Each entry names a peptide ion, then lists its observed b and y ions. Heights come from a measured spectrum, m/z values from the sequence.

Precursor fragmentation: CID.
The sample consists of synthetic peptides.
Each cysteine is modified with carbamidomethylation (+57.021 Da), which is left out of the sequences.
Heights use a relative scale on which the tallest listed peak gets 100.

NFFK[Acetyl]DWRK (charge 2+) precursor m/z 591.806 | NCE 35
mz[262.12] = 21 [b2], mz[290.15] = 2 [b4^2+], mz[303.21] = 10 [y2], mz[387.72] = 4 [y5^2+], mz[409.19] = 42 [b3], mz[461.25] = 100 [y6^2+], mz[489.29] = 86 [y3], mz[518.75] = 7 [b7^2+],
mz[534.78] = 70 [y7^2+], mz[579.29] = 11 [b4], mz[604.32] = 39 [y4], mz[694.32] = 22 [b5], mz[774.43] = 72 [y5], mz[880.40] = 5 [b6], mz[921.49] = 99 [y6], mz[1036.50] = 20 [b7]

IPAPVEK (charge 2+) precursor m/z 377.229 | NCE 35
mz[147.11] = 1 [y1], mz[211.14] = 7 [b2], mz[272.16] = 1 [y5^2+], mz[282.18] = 2 [b3], mz[320.69] = 100 [y6^2+], mz[472.28] = 9 [y4], mz[543.31] = 26 [y5], mz[607.34] = 2 [b6],
mz[640.37] = 48 [y6]

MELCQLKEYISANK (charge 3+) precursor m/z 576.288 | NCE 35
mz[261.16] = 11 [y2], mz[332.19] = 1 [y3], mz[374.17] = 2 [b3], mz[419.22] = 10 [y4], mz[476.76] = 4 [y8^2+], mz[516.75] = 4 [b8^2+], mz[532.31] = 8 [y5], mz[533.30] = 4 [y9^2+],
mz[534.21] = 2 [b4], mz[597.33] = 2 [y10^2+], mz[598.28] = 4 [b9^2+], mz[654.82] = 2 [b10^2+], mz[677.35] = 18 [y11^2+], mz[695.37] = 4 [y6], mz[733.89] = 100 [y12^2+], mz[775.35] = 3 [b6],
mz[790.88] = 2 [b13^2+], mz[798.41] = 50 [y13^2+], mz[824.41] = 5 [y7], mz[952.51] = 2 [y8], mz[1032.49] = 2 [b8]

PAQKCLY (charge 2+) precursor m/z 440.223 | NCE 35
mz[169.10] = 29 [b2], mz[182.08] = 67 [y1], mz[213.13] = 2 [b4^2+], mz[292.15] = 4 [y4^2+], mz[293.14] = 8 [b5^2+], mz[295.17] = 20 [y2], mz[297.16] = 32 [b3], mz[349.69] = 100 [b6^2+],
mz[356.18] = 4 [y5^2+], mz[391.70] = 3 [y6^2+], mz[425.25] = 27 [b4], mz[455.20] = 11 [y3], mz[583.29] = 29 [y4], mz[585.28] = 15 [b5], mz[698.37] = 80 [b6], mz[711.35] = 69 [y5],
mz[782.39] = 37 [y6]

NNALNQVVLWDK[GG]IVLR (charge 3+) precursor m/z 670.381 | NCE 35
mz[229.09] = 23 [b2], mz[288.20] = 16 [y2], mz[300.13] = 36 [b3], mz[371.75] = 4 [y5^2+], mz[387.27] = 15 [y3], mz[413.21] = 10 [b4], mz[429.26] = 11 [y6^2+], mz[500.36] = 15 [y4],
mz[522.30] = 53 [y7^2+], mz[527.26] = 4 [b5], mz[578.85] = 61 [y8^2+], mz[628.38] = 16 [y9^2+], mz[655.32] = 7 [b6], mz[677.91] = 4 [y10^2+], mz[741.94] = 12 [y11^2+], mz[742.49] = 21 [y5],
mz[754.38] = 5 [b7], mz[755.39] = 4 [b12^2+], mz[798.96] = 89 [y12^2+], mz[811.94] = 2 [b13^2+], mz[853.45] = 20 [b8], mz[855.51] = 100 [y13^2+], mz[857.52] = 19 [y6], mz[861.47] = 6 [b14^2+],
mz[891.03] = 98 [y14^2+], mz[918.01] = 4 [b15^2+], mz[948.05] = 6 [y15^2+], mz[966.54] = 7 [b9], mz[1043.60] = 16 [y7], mz[1152.62] = 2 [b10], mz[1156.68] = 10 [y8], mz[1255.75] = 5 [y9],
mz[1354.82] = 1 [y10]

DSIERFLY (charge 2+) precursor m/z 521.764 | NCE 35
mz[182.08] = 43 [y1], mz[203.07] = 4 [b2], mz[295.17] = 11 [y2], mz[316.15] = 3 [b3], mz[374.68] = 3 [b6^2+], mz[420.73] = 22 [y6^2+], mz[431.23] = 27 [b7^2+], mz[442.23] = 4 [y3],
mz[445.19] = 4 [b4], mz[464.25] = 3 [y7^2+], mz[598.33] = 11 [y4], mz[601.29] = 7 [b5], mz[727.38] = 29 [y5], mz[748.36] = 15 [b6], mz[840.46] = 9 [y6], mz[861.45] = 100 [b7]

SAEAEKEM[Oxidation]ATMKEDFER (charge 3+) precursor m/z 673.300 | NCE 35
mz[288.12] = 8 [b3], mz[359.16] = 8 [b4], mz[412.20] = 12 [y6^2+], mz[451.23] = 46 [y3], mz[477.72] = 4 [y7^2+], mz[482.21] = 4 [b9^2+], mz[488.20] = 8 [b5], mz[528.24] = 12 [y8^2+],
mz[563.76] = 8 [y9^2+], mz[566.26] = 29 [y4], mz[598.25] = 8 [b11^2+], mz[616.29] = 8 [b6], mz[637.28] = 25 [y10^2+], mz[662.30] = 17 [b12^2+], mz[695.30] = 67 [y5], mz[701.80] = 25 [y11^2+],
mz[726.82] = 4 [b13^2+], mz[745.34] = 8 [b7], mz[765.85] = 58 [y12^2+], mz[784.33] = 42 [b14^2+], mz[823.39] = 29 [y6], mz[830.37] = 54 [y13^2+], mz[857.87] = 8 [b15^2+], mz[865.89] = 100 [y14^2+],
mz[892.37] = 4 [b8], mz[922.39] = 25 [b16^2+], mz[930.41] = 75 [y15^2+], mz[954.43] = 17 [y7], mz[963.41] = 8 [b9], mz[1055.48] = 4 [y8], mz[1064.46] = 4 [b10], mz[1195.50] = 8 [b11]

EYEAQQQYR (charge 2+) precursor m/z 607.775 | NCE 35
mz[175.12] = 8 [y1], mz[293.11] = 8 [b2], mz[338.18] = 59 [y2], mz[361.68] = 4 [y5^2+], mz[397.20] = 10 [y6^2+], mz[422.16] = 8 [b3], mz[461.72] = 22 [y7^2+], mz[466.24] = 61 [y3],
mz[493.19] = 5 [b4], mz[543.25] = 8 [y8^2+], mz[594.30] = 100 [y4], mz[621.25] = 5 [b5], mz[722.36] = 62 [y5], mz[749.31] = 7 [b6], mz[793.40] = 62 [y6], mz[877.37] = 9 [b7],
mz[922.44] = 31 [y7], mz[1040.43] = 9 [b8]

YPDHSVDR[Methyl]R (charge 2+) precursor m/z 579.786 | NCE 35
mz[175.12] = 3 [y1], mz[323.69] = 2 [y5^2+], mz[345.24] = 23 [y2], mz[376.15] = 2 [b3], mz[392.21] = 100 [y6^2+], mz[449.73] = 42 [y7^2+], mz[498.25] = 4 [y8^2+], mz[513.21] = 1 [b4],
mz[559.33] = 1 [y4], mz[646.36] = 1 [y5], mz[699.31] = 1 [b6], mz[783.42] = 2 [y6], mz[814.34] = 27 [b7], mz[984.45] = 2 [b8]

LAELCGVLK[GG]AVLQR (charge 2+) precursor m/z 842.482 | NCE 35
mz[303.18] = 21 [y2], mz[314.17] = 10 [b3], mz[416.26] = 100 [y3], mz[427.26] = 12 [b4], mz[471.30] = 2 [y7^2+], mz[515.33] = 52 [y4], mz[520.83] = 1 [y8^2+], mz[549.80] = 1 [b9^2+],
mz[585.32] = 3 [b10^2+], mz[586.37] = 76 [y5], mz[587.29] = 36 [b5], mz[629.36] = 20 [y10^2+], mz[634.86] = 5 [b11^2+], mz[644.31] = 5 [b6], mz[685.90] = 35 [y11^2+], mz[691.40] = 2 [b12^2+],
mz[743.38] = 40 [b7], mz[750.42] = 24 [y12^2+], mz[755.43] = 2 [b13^2+], mz[785.94] = 63 [y13^2+], mz[828.51] = 58 [y6], mz[856.46] = 14 [b8], mz[941.59] = 73 [y7], mz[1040.66] = 13 [y8],
mz[1097.68] = 48 [y9], mz[1098.60] = 69 [b9], mz[1169.63] = 20 [b10], mz[1257.71] = 30 [y10], mz[1268.70] = 47 [b11], mz[1370.79] = 3 [y11], mz[1381.79] = 16 [b12], mz[1499.84] = 1 [y12],
mz[1509.85] = 12 [b13]

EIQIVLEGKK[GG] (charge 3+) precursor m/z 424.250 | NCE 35
mz[223.64] = 2 [y3^2+], mz[243.13] = 4 [b2], mz[261.16] = 1 [y1], mz[288.16] = 12 [y4^2+], mz[344.70] = 67 [y5^2+], mz[371.19] = 1 [b3], mz[394.24] = 100 [y6^2+], mz[446.27] = 8 [y3],
mz[450.78] = 26 [y7^2+], mz[484.28] = 2 [b4], mz[505.80] = 3 [b9^2+], mz[514.81] = 12 [y8^2+], mz[575.31] = 11 [y4], mz[583.34] = 3 [b5], mz[688.40] = 6 [y5]

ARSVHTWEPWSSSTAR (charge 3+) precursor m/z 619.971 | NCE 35
mz[228.15] = 6 [b2], mz[276.16] = 5 [b5^2+], mz[304.65] = 3 [y6^2+], mz[326.68] = 6 [b6^2+], mz[347.20] = 3 [y3], mz[397.69] = 6 [y7^2+], mz[414.25] = 3 [b4], mz[419.72] = 15 [b7^2+],
mz[434.24] = 6 [y4], mz[446.22] = 69 [y8^2+], mz[484.24] = 69 [b8^2+], mz[510.74] = 8 [y9^2+], mz[521.27] = 21 [y5], mz[532.77] = 18 [b9^2+], mz[551.30] = 21 [b5], mz[603.78] = 13 [y10^2+],
mz[608.30] = 79 [y6], mz[652.35] = 13 [b6], mz[654.30] = 5 [y11^2+], mz[669.32] = 8 [b11^2+], mz[722.83] = 3 [y12^2+], mz[756.35] = 2 [b13^2+], mz[794.38] = 15 [y7], mz[806.88] = 2 [b14^2+],
mz[815.88] = 2 [y14^2+], mz[838.43] = 15 [b7], mz[842.40] = 3 [b15^2+], mz[891.43] = 100 [y8], mz[967.47] = 48 [b8], mz[1020.47] = 16 [y9], mz[1206.55] = 3 [y10]

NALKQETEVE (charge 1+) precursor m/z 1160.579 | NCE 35
mz[427.27] = 2 [b4], mz[555.32] = 12 [b5], mz[684.37] = 11 [b6], mz[734.32] = 5 [y6], mz[785.42] = 13 [b7], mz[862.42] = 17 [y7], mz[914.46] = 34 [b8], mz[975.50] = 10 [y8],
mz[1013.53] = 100 [b9], mz[1046.54] = 4 [y9]